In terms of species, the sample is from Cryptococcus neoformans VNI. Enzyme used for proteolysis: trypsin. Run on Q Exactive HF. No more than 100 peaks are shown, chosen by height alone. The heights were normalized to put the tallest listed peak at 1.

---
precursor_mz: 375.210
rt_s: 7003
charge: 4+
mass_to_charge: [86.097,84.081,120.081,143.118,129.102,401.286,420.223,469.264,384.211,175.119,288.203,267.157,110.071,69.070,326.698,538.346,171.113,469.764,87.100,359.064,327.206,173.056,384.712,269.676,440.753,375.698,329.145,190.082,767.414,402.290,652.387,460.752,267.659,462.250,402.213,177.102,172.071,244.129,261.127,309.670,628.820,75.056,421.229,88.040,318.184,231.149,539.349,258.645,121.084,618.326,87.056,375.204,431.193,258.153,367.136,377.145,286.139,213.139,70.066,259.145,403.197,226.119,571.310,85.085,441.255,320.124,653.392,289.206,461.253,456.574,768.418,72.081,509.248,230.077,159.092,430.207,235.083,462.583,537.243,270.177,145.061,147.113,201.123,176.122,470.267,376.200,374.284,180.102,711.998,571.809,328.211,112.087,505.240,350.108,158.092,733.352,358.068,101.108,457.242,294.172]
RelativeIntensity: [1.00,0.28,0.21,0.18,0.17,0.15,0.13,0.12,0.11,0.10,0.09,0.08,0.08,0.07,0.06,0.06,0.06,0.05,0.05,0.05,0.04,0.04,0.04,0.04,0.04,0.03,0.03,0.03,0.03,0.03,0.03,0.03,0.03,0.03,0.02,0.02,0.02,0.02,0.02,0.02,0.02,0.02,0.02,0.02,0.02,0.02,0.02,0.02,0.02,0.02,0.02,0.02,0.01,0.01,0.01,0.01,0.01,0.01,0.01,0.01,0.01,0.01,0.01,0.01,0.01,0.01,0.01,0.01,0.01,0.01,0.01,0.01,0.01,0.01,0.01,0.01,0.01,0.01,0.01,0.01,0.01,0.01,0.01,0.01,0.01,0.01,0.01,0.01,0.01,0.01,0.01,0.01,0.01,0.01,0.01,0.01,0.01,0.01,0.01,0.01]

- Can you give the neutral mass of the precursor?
  By the relation M = (m/z − 1.00728) × 4, M is 1496.811 Da.

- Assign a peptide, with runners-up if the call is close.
  IKDGFGLDNHLLR
Confidence in the match: high
Not ruled out: nothing close

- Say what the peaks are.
  - immonium K-17, 84.081
- immonium K-17 M+1, 85.085
- immonium L/I, 86.097
- immonium N, 87.056
- immonium L/I M+1, 87.100
- immonium D, 88.040
- immonium K, 101.108
- immonium H, 110.071
- immonium R-17, 112.087
- immonium F, 120.081
- immonium F M+1, 121.084
- internal GL-28, 143.118
- internal DG-28, 145.061
- y1-17, 158.092
- internal GL, 171.113
- internal DG, 173.056
- y1, 175.119
- y1 M+1, 176.122
- internal DN, 230.077
- internal KD, 244.129
- y4(2+), 269.676
- y4(2+) M+1, 270.177
- internal GLD, 286.139
- y2, 288.203
- y2 M+1, 289.206
- y7(3+), 294.172
- y5-17(2+), 318.184
- internal DGF, 320.124
- y5(2+), 326.698
- internal DNH, 367.136
- internal GFGL, 375.204
- internal DGFG, 377.145
- y6(2+), 384.211
- y6(2+) M+1, 384.712
- y3, 401.286
- y3 M+1, 402.290
- y7(2+), 440.753
- y7(2+) M+1, 441.255
- y8-17(2+), 460.752
- y8-17(2+) M+1, 461.253
- y12(3+), 462.250
- y12(3+) M+1, 462.583
- y8(2+), 469.264
- y8(2+) M+1, 469.764
- y8(2+) M+2, 470.267
- y4, 538.346
- y4 M+1, 539.349
- y10(2+), 571.310
- y10(2+) M+1, 571.809
- b6, 618.326
- y11(2+), 628.820
- y5, 652.387
- y5 M+1, 653.392
- y6, 767.414
- y6 M+1, 768.418

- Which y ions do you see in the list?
  y1, y2, y3, y4, y5, y6, y7, y8, y10, y11 and y12.